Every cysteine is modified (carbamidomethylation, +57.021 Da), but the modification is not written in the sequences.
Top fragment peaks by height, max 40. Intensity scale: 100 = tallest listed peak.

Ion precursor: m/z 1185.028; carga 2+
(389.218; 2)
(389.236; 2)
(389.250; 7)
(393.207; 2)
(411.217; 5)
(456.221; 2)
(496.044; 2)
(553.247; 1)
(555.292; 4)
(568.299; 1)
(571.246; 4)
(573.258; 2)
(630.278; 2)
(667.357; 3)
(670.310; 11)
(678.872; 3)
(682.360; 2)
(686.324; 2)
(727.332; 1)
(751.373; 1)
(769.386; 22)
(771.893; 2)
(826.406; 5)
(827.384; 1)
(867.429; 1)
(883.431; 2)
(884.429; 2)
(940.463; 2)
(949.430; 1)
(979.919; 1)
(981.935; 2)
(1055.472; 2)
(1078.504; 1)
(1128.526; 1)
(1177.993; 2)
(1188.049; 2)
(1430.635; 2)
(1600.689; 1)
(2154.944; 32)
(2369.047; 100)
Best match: DVPVCVVGGGDSACEEAMFLTR
Chance of being right: 0.99
Calculated monoisotopic mass: 2368.0498 Da | Protein match: Thioredoxin reductase (Amuc_1269, B2URK9) | Residues: 144-165 | Organism: Akkermansia muciniphila
Fragment annotation: y(3) (389.250), b(4)-H2O (393.207), b(4) (411.217), int VPVC (456.221), b(5)-H2O (553.247), int PVCVV (555.292), b(5) (571.246), y(5) (667.357), b(6) (670.310), b(7)-H2O (751.373), b(7) (769.386), b(8) (826.406), y(7) (867.429), b(9) (883.431), b(10) (940.463), y(18)²⁺ (979.919), b(11) (1055.472), y(15) (1600.689), y(20) (2154.944), prec (2369.047)

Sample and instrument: The sample was prepared from Akkermansia muciniphila ATCC BAA-835. Experimental condition: strain: ATCC BAA-835; treatment: monoculture; medium: BHI base medium; material: cell pellet; time: 24 h. Digestion: trypsin. Measurements were performed with timsTOF Pro as the instrument.